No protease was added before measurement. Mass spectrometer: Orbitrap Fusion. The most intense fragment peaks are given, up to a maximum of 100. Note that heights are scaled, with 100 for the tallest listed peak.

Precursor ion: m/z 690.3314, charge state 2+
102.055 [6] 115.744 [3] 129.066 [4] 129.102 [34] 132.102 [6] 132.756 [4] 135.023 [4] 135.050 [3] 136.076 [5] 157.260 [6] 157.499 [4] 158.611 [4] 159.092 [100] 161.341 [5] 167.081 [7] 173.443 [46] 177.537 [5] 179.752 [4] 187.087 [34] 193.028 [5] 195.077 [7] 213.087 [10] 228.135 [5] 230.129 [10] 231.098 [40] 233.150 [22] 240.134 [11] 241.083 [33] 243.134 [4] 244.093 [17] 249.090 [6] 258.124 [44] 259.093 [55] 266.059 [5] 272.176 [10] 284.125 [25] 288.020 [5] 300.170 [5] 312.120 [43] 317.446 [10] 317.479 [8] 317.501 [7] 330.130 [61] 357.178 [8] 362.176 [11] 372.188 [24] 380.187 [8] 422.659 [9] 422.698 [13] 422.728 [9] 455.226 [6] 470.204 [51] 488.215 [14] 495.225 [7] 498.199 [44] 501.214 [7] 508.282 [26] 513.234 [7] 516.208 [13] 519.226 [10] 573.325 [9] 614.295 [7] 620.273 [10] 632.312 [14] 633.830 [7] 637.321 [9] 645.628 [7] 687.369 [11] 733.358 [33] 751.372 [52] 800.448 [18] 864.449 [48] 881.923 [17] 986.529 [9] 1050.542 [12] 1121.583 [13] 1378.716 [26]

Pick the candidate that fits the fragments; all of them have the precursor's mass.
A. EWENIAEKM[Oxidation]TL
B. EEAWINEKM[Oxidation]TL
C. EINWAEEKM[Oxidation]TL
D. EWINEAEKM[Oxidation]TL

EEAWINEKM[Oxidation]TL, option B. b and y ions that find a matching peak: 5 for A, 12 for B, 8 for C and 5 for D.

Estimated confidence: 0.99
Fragment ions: 159.09 W immonium | 330.13 b3 | 259.09 b2 | 751.37 y6 | 864.45 y7 | 258.12 internal-AW | 498.20 b4-H2O | 312.12 b3-H2O | 231.10 a2 | 733.36 y6-H2O | 241.08 b2-H2O | 508.28 y4 | 372.19 internal-NEK | 233.15 y2 | 800.45 y7-CH4SO | 244.09 internal-NE | 488.22 a4 | 516.21 b4 | 1121.58 y9 | 1050.54 y8 | 687.37 y6-CH4SO | 362.18 y3-H2O | 519.23 internal-NEKM[Oxidation] | 230.13 internal-AW-CO | 272.18 internal-WI-CO | 637.32 y5 | 986.53 y8-CH4SO | 573.33 y5-CH4SO | 357.18 internal-INE | 380.19 y3 | 132.10 y1 | 102.06 a1 | 249.09 internal-M[Oxidation]T | 300.17 internal-WI | 228.14 internal-IN